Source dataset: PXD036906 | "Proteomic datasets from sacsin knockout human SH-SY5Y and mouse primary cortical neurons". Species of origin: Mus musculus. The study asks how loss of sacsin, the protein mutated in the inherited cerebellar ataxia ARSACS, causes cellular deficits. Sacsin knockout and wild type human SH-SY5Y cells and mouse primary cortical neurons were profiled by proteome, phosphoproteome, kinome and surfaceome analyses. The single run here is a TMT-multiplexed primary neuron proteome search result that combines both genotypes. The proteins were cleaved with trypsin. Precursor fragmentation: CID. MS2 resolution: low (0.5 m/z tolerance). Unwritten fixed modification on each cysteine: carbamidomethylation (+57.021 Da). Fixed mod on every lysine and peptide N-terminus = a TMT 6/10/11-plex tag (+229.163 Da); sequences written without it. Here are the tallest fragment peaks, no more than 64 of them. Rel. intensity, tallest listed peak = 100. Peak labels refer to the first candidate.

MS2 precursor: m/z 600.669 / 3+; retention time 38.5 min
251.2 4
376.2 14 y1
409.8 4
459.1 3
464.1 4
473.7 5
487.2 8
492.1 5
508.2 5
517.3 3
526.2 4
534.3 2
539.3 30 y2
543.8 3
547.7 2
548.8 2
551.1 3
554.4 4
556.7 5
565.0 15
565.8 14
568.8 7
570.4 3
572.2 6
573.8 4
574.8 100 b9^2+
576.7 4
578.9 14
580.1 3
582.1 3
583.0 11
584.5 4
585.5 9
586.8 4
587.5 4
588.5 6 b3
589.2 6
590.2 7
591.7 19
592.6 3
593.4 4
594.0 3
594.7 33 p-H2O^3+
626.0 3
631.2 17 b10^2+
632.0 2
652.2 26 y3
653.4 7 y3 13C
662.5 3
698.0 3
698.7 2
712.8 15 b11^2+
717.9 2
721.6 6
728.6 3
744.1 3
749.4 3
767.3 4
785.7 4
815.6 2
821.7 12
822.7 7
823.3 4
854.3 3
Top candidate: RDSLTGSSDLYK 0.99
Cleavages seen: 4 of 11; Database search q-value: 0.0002; Protein match: Pumilio homolog 1 (Pum1, Q80U78); Location: 708-719; Precursor neutral mass: 1798.985 Da; Order not shown by the fragments: R1-S3, L4-D9